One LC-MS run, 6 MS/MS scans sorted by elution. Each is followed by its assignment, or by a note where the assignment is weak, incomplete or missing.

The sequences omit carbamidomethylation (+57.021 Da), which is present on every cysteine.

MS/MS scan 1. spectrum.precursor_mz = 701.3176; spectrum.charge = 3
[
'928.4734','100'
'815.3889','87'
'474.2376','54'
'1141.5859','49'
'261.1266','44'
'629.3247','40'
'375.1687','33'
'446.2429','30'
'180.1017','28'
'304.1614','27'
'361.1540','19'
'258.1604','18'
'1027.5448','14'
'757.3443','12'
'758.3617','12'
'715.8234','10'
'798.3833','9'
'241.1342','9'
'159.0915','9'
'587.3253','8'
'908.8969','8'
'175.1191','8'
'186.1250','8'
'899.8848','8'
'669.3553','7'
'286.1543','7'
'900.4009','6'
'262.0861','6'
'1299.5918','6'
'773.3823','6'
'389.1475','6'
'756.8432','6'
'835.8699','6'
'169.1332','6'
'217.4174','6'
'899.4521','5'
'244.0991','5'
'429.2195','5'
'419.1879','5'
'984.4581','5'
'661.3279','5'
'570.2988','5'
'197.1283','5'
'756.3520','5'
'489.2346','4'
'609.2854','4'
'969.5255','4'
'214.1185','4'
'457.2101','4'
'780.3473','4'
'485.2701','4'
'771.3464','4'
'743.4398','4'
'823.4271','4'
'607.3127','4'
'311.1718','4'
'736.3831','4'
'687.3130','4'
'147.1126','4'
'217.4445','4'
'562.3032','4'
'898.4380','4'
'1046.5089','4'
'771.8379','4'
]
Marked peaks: 175.1191: y1 | 661.3279: y5 | 798.3833: y6 | 984.4581: y7 | 687.3130: y10 2+ | 715.8234: y11 2+ | 780.3473: y12 2+ | 908.8969: y14 2+ | 286.1543: b2 | 771.3464: y12-H2O 2+ | 771.8379: y12-NH3 2+ | 835.8699: y13-NH3 2+ | 899.8848: y14-H2O 2+ | 258.1604: a2 | 159.0915: imm(W)
Ranked matches: {"WVEQEGPEYWHQETQR": "good, 90%"}
Calculated mass: 2100.9290 Da | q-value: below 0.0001 | Precursor neutral mass: 2100.931 Da | Residues whose order the peaks leave open: W1-V2, E3-Q4, P7-Y9, Q12-Q15
Another precursor seems to contribute: IM[+15.9949]NVIGEPIDER (2+, m/z 701.36): 261.1266: b2 | 304.1614: y2 | 375.1687: b3 | 419.1879: y3 | 474.2376: b4 | 587.3253: b5 | 629.3247: y5 | 758.3617: y6 | 773.3823: b7 | 815.3889: y7 | 928.4734: y8 | 1027.5448: y9 | 1141.5859: y10

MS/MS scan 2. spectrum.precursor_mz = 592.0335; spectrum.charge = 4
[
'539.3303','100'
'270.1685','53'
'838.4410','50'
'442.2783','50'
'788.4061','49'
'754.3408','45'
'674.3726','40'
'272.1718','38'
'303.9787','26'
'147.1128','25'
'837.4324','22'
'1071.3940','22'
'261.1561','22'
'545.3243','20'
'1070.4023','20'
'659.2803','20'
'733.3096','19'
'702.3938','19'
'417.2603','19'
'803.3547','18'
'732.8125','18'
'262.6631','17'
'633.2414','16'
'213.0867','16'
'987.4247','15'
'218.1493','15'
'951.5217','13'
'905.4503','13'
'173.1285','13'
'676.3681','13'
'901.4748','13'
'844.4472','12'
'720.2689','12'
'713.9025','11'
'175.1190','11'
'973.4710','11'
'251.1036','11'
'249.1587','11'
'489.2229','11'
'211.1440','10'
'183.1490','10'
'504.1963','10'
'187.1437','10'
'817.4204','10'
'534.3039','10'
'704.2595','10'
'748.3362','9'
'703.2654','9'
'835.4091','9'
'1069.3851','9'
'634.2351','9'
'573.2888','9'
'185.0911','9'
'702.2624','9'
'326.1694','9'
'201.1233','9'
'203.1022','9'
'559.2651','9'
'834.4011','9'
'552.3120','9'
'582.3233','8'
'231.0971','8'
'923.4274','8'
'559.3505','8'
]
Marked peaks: 147.1128: y1 | 261.1561: y2 | 987.4247: y8 | 659.2803: y11 2+ | 732.8125: y12 2+ | 417.2603: b3 | 545.3243: b4 | 674.3726: b5 | 788.4061: b6 | 901.4748: b7 | 923.4274: y8-CH4SO | 733.3096: y12 2+ isotope
Ranked matches: {"RFIQENIFGICPHM[+15.9949]TEDNK": "firm, 99%"}
Calculated mass: 2364.0991 Da | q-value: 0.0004 | Precursor neutral mass: 2364.105 Da | Residues whose order the peaks leave open: R1-I3, G9-C11, P12-D17

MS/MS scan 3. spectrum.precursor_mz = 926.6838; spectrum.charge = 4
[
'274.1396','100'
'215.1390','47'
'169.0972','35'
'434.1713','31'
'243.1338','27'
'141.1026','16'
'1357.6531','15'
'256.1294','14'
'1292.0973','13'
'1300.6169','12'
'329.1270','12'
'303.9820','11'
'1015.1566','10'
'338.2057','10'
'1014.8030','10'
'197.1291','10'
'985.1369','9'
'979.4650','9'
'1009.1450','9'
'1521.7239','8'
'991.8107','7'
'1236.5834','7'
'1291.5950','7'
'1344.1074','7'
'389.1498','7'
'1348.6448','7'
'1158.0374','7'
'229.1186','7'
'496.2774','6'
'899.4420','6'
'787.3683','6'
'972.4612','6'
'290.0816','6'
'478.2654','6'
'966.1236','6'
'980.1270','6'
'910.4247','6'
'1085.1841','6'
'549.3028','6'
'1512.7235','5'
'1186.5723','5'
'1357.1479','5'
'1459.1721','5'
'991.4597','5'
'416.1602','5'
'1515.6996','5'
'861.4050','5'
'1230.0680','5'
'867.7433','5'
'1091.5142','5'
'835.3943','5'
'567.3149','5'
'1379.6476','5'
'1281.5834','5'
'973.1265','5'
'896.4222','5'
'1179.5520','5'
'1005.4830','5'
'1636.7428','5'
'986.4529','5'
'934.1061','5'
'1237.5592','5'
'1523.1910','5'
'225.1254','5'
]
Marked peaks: 274.1396: y3 | 434.1713: y4 | 1237.5592: y23 2+ | 243.1338: b2 | 1300.6169: b24 2+ | 1357.1479: b25 2+ | 1521.7239: b29 2+ | 1014.8030: b29 3+ | 256.1294: y3-H2O | 416.1602: y4-H2O | 225.1254: b2-H2O | 338.2057: b3-H2O | 496.2774: b5-H2O | 567.3149: b6-H2O | 1291.5950: b24-H2O 2+ | 1292.0973: b24-NH3 2+ | 1348.6448: b25-NH3 2+ | 1512.7235: b29-H2O 2+ | 215.1390: a2 | 141.1026: internal PA-CO | 169.0972: internal PA | 229.1186: internal DI | 290.0816: internal EC | 329.1270: internal CPA | 389.1498: internal VEC | 1357.6531: b25 2+ isotope
Ranked matches: {"EILGTAQSVGCNVDGRHPHDIIDDINSGAVECPAS": "tentative, 60%", "none of these": "tentative, 40%"}
Precursor neutral mass: 3702.706 Da

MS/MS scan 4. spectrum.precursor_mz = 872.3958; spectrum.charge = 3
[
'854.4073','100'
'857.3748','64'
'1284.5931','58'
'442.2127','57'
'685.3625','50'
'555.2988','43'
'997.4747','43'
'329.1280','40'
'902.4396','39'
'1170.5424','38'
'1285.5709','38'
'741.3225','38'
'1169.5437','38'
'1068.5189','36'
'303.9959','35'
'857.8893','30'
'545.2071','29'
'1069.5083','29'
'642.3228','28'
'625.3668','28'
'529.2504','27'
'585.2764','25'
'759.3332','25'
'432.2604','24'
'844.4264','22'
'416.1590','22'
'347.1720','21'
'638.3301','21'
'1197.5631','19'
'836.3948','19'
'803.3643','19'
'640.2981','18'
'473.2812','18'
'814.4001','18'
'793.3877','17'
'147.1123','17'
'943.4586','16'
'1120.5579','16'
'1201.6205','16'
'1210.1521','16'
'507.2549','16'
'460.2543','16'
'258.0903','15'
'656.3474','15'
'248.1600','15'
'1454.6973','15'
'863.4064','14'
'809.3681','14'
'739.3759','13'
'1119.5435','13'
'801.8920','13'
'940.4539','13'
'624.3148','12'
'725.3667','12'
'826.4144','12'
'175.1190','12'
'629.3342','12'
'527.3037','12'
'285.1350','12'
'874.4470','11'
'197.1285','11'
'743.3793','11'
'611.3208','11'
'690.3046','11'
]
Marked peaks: 175.1190: y1 | 473.2812: y5 | 685.3625: y7 | 814.4001: y8 | 943.4586: y9 | 1169.5437: y11 | 585.2764: y11 2+ | 857.3748: y17 2+ | 803.3643: b6 | 902.4396: b7 | 1170.5424: b11 | 874.4470: a7 | 416.1590: internal PGGGM[+15.9949] | 739.3759: internal PDQWIV
Ranked matches: {"YPDQWIVPGGGM[+15.9949]EPEEEPDGAAVR": "good, 90%"}
Calculated mass: 2614.1646 Da | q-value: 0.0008 | Precursor neutral mass: 2614.166 Da | Residues whose order the peaks leave open: Y1-I6, P8-G11, M12-E13, P14-E15, P18-D19, G20-V23
Another precursor seems to contribute: AAFGLSEAGFNTACVTK (2+, m/z 872.43): 147.1123: y1 | 248.1600: y2 | 347.1720: b4 | 460.2543: b5 | 793.3877: y7 | 940.4539: y8 | 997.4747: y9 | 1068.5189: y10 | 1197.5631: y11 | 1284.5931: y12 | 1454.6973: y14

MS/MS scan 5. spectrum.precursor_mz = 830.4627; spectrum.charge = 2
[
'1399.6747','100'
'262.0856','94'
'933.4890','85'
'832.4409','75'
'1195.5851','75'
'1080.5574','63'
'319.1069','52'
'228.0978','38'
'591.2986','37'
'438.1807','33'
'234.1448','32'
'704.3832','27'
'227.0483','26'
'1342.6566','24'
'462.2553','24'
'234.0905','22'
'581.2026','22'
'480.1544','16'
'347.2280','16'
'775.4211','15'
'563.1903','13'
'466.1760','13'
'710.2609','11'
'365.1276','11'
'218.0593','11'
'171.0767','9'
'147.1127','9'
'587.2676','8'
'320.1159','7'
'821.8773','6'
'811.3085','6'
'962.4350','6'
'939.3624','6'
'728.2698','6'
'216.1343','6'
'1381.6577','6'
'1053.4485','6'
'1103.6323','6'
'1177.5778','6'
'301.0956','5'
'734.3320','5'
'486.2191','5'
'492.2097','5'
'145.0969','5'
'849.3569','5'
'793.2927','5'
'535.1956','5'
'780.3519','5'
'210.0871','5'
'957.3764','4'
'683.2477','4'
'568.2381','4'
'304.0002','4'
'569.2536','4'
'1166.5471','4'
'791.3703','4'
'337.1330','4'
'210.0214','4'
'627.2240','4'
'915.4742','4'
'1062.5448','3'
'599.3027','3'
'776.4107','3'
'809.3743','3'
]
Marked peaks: no ion series assigned
Ranked matches: unassigned
Precursor neutral mass: 1658.911 Da
Some peaks fit a peptide that may have been co-isolated: TCGFDFTGAIEDISK (2+, m/z 830.88): 147.1127: y1 | 234.1448: y2 | 262.0856: b2 | 319.1069: b3 | 347.2280: y3 | 462.2553: y4 | 466.1760: b4 | 581.2026: b5 | 591.2986: y5 | 704.3832: y6 | 728.2698: b6 | 775.4211: y7 | 832.4409: y8 | 933.4890: y9 | 957.3764: b9 | 1080.5574: y10 | 1195.5851: y11 | 1342.6566: y12 | 1399.6747: y13

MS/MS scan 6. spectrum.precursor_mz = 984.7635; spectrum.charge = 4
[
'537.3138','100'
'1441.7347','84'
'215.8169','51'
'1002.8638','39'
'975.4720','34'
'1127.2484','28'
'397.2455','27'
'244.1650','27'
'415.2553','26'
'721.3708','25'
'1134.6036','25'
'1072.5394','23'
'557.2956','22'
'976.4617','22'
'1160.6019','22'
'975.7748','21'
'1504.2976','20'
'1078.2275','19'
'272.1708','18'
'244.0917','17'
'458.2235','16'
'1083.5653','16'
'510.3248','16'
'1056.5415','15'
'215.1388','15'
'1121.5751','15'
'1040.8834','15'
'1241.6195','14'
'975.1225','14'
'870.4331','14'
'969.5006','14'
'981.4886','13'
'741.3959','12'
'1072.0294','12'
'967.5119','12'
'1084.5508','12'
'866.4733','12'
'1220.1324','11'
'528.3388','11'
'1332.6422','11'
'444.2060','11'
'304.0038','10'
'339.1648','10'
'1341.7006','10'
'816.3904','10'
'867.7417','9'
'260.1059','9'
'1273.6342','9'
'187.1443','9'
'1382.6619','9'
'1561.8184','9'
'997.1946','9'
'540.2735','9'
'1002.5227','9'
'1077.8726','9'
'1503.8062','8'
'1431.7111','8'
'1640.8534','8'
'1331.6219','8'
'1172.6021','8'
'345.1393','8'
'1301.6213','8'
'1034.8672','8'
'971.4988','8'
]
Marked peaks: 244.1650: y2 | 1134.6036: y10 | 1341.7006: y24 2+ | 1503.8062: y27 2+ | 1002.8638: y27 3+ | 1040.8834: y28 3+ | 1083.5653: y29 3+ | 1127.2484: y30 3+ | 215.1388: b2 | 458.2235: b4 | 557.2956: b5 | 816.3904: b7 | 1441.7347: y13-H2O | 721.3708: y13-H2O 2+ | 1084.5508: y19-H2O 2+ | 187.1443: a2 | 345.1393: internal TDQ | 444.2060: internal TDQV | 1504.2976: y27 2+ isotope
Ranked matches: {"LTDQVMQNPQVLAALQERLDNVSHTPSSYIETLPK": "good, 90%"}
Calculated mass: 3935.0099 Da | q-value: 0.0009 | Precursor neutral mass: 3935.025 Da | Residues whose order the peaks leave open: L1-T2, D3-Q4, P9-V11, L12-T25, P26-L33, P34-K35

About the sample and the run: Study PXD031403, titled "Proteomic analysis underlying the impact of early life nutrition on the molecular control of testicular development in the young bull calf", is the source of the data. The sample analysed here came from Bos taurus. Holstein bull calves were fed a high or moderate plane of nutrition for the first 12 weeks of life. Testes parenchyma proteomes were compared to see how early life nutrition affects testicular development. Testis tissue homogenized, digested with PreOmics iST kit; label-free DDA on Q Exactive HF-X with M-Class UPLC, C18 column, 85 min gradient. Conditions of this sample: material: testes parenchyma. Protease for the digest: trypsin. The fragments were produced by HCD.